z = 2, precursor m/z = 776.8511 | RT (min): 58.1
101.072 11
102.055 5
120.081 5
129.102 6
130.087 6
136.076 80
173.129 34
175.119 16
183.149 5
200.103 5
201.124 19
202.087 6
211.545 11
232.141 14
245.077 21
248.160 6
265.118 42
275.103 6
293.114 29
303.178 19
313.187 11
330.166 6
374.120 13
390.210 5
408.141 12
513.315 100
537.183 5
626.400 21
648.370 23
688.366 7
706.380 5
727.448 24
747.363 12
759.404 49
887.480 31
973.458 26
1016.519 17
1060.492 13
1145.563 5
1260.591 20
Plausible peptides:
* YEDEEC[Carbamidomethyl]TLPIAGR (99%)
Elemental formula: C65H101N17O25S
Calculated mass: 1551.6875 Da
Cleavages seen: 10 of 12
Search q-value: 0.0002
Protein: Fibrillin-1 (FBN1, P35555)
Species: Homo sapiens
Observed mass: 1551.688 Da
Residues the ladder does not order: Y1-E2, P9-I10
Assigned peaks:
175.119,y1 +R
232.141,y2 +G
303.178,y3 +A
513.315,y5 +PI
626.400,y6 +L
727.448,y7 +T
887.480,y8 +C[Carbamidomethyl]
1016.519,y9 +E
1145.563,y10 +E
1260.591,y11 +D
293.114,b2 +YE
408.141,b3 +D
537.183,b4 +E
275.103,b2-H2O
265.118,a2
245.077,internal ED
374.120,internal EDE
102.055,imm. E
136.076,imm. Y

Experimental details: The sample under study is from Homo sapiens. Sample conditions: material: brain microvessels; extract: tryptic peptides (FASP). Cleavage enzyme: trypsin. MS/MS on Q Exactive HF, fragmentation by HCD.